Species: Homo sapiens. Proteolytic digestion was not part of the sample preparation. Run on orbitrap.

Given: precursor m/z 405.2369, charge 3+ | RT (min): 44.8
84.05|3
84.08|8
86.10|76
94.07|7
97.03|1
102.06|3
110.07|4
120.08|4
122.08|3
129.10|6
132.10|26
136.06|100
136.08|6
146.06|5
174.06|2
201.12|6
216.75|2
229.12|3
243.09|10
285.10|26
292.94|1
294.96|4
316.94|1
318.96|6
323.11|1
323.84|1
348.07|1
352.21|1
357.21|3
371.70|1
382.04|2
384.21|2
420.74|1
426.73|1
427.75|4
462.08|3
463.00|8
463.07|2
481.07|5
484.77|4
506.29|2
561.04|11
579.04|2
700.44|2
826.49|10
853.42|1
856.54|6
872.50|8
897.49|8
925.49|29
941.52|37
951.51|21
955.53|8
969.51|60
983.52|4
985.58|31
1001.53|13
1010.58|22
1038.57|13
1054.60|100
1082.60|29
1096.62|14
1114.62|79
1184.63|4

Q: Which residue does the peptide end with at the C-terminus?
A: The residue is leucine or isoleucine (L/I).

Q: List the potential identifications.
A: VEERPRTTLI, probability 99%

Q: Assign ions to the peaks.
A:
E-H2O immonium: 84.05
L/I immonium: 86.10
E immonium: 102.06
y1: 132.10
a2: 201.12
b2: 229.12
b6++: 384.21
y6: 700.44
y7: 856.54
a8: 941.52
b8-H2O: 951.51
b8: 969.51
y8: 985.58
a9: 1054.60
b9: 1082.60
y9-H2O: 1096.62
y9: 1114.62

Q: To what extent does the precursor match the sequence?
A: Theoretical m/z = 405.2348, thus error = +5.1 ppm.

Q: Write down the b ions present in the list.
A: b2, b6, b8 and b9.

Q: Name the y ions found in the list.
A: y1, y6, y7, y8 and y9.